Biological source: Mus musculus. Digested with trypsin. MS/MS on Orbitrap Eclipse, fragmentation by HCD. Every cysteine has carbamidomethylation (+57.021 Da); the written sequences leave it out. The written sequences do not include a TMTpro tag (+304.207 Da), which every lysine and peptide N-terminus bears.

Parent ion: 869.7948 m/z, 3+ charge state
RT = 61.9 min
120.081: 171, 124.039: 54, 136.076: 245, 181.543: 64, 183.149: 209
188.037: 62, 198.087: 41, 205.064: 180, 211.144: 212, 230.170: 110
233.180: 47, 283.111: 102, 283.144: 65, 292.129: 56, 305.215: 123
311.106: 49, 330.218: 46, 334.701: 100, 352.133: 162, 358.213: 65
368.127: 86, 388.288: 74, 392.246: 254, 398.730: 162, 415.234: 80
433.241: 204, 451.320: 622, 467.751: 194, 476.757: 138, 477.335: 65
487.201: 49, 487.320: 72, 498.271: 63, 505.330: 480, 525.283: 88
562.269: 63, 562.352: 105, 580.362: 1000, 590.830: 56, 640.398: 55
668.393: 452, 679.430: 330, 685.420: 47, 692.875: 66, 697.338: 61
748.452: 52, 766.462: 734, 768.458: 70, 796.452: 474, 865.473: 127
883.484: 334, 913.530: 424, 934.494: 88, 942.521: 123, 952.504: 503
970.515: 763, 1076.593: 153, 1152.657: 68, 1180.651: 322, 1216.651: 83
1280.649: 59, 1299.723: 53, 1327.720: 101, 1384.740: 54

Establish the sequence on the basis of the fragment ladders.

At charge 3+, a precursor m/z of 869.7948 gives a neutral mass of 2606.363 Da.

y ions in order from the C-terminus, measured from water plus a proton (19.018):
y1 451.320: +432.302 = K(+304.21)
y2 580.362: +129.042 = E
y3 679.430: +99.068 = V
y4 766.462: +87.032 = S
y5 913.530: +147.068 = F
y6 1076.593: +163.063 = Y
y8 1280.649: +204.056 = a mass that would fit G + M(+15.99)
Last y ion to whole peptide (MH+): 1326.72 = an open gap

We read the b series from the N-terminus, starting from a proton (1.007):
b1 392.246: +391.239 = S with the terminal +304.21
b2 505.330: +113.084 = L/I
b3 668.393: +163.063 = Y
b4 796.452: +128.059 = Q
b5 883.484: +87.032 = S
b6 970.515: +87.031 = S
b8 1180.651: +210.136 = a mass that would fit L/I + P
b9 1327.720: +147.069 = F
b10 1384.740: +57.020 = G

Between the cleavages of b 1384.740 and y 1076.593, by the precursor mass: 147.04 = M(+15.99)

What the steps support is SLYQSS[gap 210.136]FGM(ox)YFSVEK; they leave the rest open. Any L could be I.

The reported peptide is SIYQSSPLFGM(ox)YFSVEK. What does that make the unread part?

- PL: calculated 210.137, observed 210.136
Peptide mass: 2606.359 Da (calculated).

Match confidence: secure, 99%
Ion assignments:
120.081,immonium F
136.076,immonium Y
183.149,int. PL-CO
205.064,int. GM(ox)
211.144,int. PL
283.111,int. M(ox)Y-CO
292.129,int. YQ
305.215,whole tag
311.106,int. M(ox)Y
352.133,int. FGM(ox)
358.213,int. PLF
368.127,int. GM(ox)Y
392.246,b1
415.234,int. PLFG
451.320,y1
477.335,a2
487.320,b2-H2O
505.330,b2
562.269,int. PLFGM(ox)
562.352,y2-H2O
580.362,y2
640.398,a3
668.393,b3
679.430,y3
748.452,y4-H2O
766.462,y4
768.458,a4
796.452,b4
865.473,b5-H2O
883.484,b5
913.530,y5
942.521,a6
952.504,b6-H2O
970.515,b6
1076.593,y6
1152.657,a8
1180.651,b8
1216.651,y8-CH4SO
1280.649,y8
1299.723,a9
1327.720,b9
1384.740,b10